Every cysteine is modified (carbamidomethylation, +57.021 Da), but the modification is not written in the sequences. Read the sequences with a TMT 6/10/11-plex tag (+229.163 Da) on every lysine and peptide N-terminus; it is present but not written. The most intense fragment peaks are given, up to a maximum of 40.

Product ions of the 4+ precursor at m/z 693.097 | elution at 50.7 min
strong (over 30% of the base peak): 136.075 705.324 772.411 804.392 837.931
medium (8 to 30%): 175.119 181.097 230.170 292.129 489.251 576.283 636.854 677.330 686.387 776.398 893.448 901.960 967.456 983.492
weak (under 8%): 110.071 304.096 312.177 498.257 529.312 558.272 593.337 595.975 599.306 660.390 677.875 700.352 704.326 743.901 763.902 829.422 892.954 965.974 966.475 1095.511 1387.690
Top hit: SGDSEVYQMGDVSQKTTWHR (firm, 99%)
Mods: only the fixed ones | Molecular formula: C113[13C]8H187N31[15N]2O39S | Theoretical neutral mass: 2768.3594 Da | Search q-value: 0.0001 | Source protein: Single-stranded DNA-binding protein, mitochondrial (Ssbp1, Q9CYR0) | Protein's organism: Mus musculus | Neutral mass: 2768.359 Da
What each peak is:
110.071  imm. H
136.075  imm. Y
175.119  y1
230.170  intact tag
292.129  int. YQ
304.096  int. MGD
312.177  y2
489.251  b3
498.257  y3
529.312  y6++
558.272  b4-H2O
576.283  b4
593.337  y7++
599.306  y4
636.854  y8++
677.330  a5
677.875  y9-NH3++
686.387  y9++
700.352  y5
705.324  b5
743.901  y10++
763.902  y11-NH3++
772.411  y11++
776.398  a6
804.392  b6
829.422  y12-NH3++
837.931  y12++
892.954  y13-H2O++
893.448  y13-NH3++
901.960  y13++
967.456  b7
983.492  y14++
1095.511  b8

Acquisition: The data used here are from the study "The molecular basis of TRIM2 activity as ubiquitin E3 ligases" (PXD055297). The study's record names Homo sapiens and Mus musculus. Conditions of this sample: method: TMT isobaric labelling, high pH reversed-phase fractionation, nanoLC-MS/MS DDA; fraction: fraction 11. Proteolytic enzyme: trypsin. Acquired with HCD fragmentation.